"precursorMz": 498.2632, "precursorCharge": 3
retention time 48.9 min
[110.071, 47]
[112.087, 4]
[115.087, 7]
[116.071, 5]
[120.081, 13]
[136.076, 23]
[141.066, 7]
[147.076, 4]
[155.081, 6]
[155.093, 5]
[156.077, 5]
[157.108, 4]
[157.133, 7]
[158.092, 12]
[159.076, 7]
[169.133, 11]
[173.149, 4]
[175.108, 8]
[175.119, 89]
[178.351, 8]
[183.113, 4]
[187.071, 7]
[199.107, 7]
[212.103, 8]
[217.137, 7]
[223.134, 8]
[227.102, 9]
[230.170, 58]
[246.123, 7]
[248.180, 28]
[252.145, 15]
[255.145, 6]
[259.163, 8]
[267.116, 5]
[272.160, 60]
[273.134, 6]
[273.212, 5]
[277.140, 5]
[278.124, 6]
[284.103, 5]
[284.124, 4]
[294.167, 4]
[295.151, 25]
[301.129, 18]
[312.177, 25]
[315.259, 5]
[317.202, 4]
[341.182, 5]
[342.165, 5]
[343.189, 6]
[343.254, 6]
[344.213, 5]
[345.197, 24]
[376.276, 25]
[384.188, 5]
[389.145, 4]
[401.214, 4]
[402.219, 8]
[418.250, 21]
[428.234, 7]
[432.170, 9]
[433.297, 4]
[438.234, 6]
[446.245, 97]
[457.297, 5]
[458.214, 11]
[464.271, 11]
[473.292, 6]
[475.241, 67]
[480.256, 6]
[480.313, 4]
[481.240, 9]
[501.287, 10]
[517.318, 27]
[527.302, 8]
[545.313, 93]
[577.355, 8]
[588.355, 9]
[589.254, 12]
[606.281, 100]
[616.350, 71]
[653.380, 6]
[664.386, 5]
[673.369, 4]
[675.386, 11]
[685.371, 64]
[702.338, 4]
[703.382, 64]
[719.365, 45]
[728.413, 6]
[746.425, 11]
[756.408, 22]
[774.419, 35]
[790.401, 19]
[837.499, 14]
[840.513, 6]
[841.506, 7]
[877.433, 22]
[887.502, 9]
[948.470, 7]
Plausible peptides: {"[TMT6plex]-DTVASALMYHR": "confident, 99%"}
Modifications: a TMT 6/10/11-plex tag on the N-terminus
Precursor mass error: -2.0 ppm
Backbone bonds with an ion: 10 of 10
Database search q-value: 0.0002
Stretches of unproven order: none
Matched peaks: imm H (110.07), imm R-NH3 (112.09), imm Y (136.08), internal AS-H2O (141.07), y1-H2O (157.11), y1-NH3 (158.09), internal AS (159.08), y1 (175.12), tag ion (230.17), internal TVA (272.16), internal YH-CO (273.13), y2-H2O (294.17), y2-NH3 (295.15), internal YH (301.13), y2 (312.18), a1 (317.20), b1 (345.20), a2 (418.25), b2-H2O (428.23), internal MYH (432.17), b2 (446.25), y3-NH3 (458.21), y3 (475.24), a3 (517.32), b3-H2O (527.30), b3 (545.31), a4 (588.36), y4-NH3 (589.25), y4 (606.28), b4 (616.35), a5 (675.39), b5-H2O (685.37), y5-NH3 (702.34), b5 (703.38), y5 (719.37), a6 (746.43), b6-H2O (756.41), b6 (774.42), y6 (790.40), y7 (877.43), b7 (887.50), y8 (948.47)

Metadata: The study's record names Homo sapiens and Mus musculus. The sample: material: patient-derived xenograft tumor; clinical group: ER-positive breast cancer; fraction: 05. The proteins underwent trypsin digestion. Fragmentation: HCD; instrument: LTQ Orbitrap.